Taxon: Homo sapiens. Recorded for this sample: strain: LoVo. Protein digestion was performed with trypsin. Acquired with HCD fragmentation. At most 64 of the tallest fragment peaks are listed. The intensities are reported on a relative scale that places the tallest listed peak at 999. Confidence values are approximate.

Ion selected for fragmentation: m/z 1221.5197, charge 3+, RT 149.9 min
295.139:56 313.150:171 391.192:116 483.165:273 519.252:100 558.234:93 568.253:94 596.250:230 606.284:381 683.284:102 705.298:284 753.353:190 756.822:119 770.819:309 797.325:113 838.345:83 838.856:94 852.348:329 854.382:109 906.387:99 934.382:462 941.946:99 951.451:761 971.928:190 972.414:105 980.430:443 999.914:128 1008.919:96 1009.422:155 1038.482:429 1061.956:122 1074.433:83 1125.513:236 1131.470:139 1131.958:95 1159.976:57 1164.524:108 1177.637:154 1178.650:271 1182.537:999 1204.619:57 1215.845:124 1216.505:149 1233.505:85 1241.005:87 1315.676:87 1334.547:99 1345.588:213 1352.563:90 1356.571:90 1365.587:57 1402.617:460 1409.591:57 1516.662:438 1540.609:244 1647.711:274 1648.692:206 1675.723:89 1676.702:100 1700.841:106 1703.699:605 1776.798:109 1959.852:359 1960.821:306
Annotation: internal PSQ-18 at 295.139; internal PSQ at 313.150; y3 at 391.192; y4 at 519.252; internal PSQMN at 558.234; b5 at 596.250; y5 at 606.284; b6 at 683.284; b13(2+) at 705.298; y6 at 753.353; b14(2+) at 770.819; b7 at 797.325; b15(2+) at 852.348; b8 at 934.382; y8 at 951.451; y18-17(2+) at 971.928; y18(2+) at 980.430; b18-17(2+) at 999.914; y9 at 1038.482; y19(2+) at 1061.956; y10 at 1125.513; y11-18 at 1164.524; y11 at 1182.537; prec-17(3+) at 1215.845; b22(2+) at 1241.005; b12-18 at 1334.547; y12 at 1345.588; b12 at 1352.563; b25(2+) at 1356.571; y13 at 1402.617; b13 at 1409.591; y14 at 1516.662; y15 at 1647.711; b15 at 1703.699; y18 at 1959.852
Candidate peptides:
- (carb)-MNGHISNHPSSFGMYPSQMNGYGSSPTFSQTDR, 99%
Mods: carbamylation on the N-terminus | Elemental formula: C154H224N46O53S3 | Monoisotopic mass: 3661.5409 Da | Error: -1.0 ppm | Cleavages seen: 20 of 32 | Taxon: Homo sapiens | Observed mass: 3661.537 Da | Stretches of unproven order: M1-I5, P9-F12, P16-Q18, P26-T27, T31-R33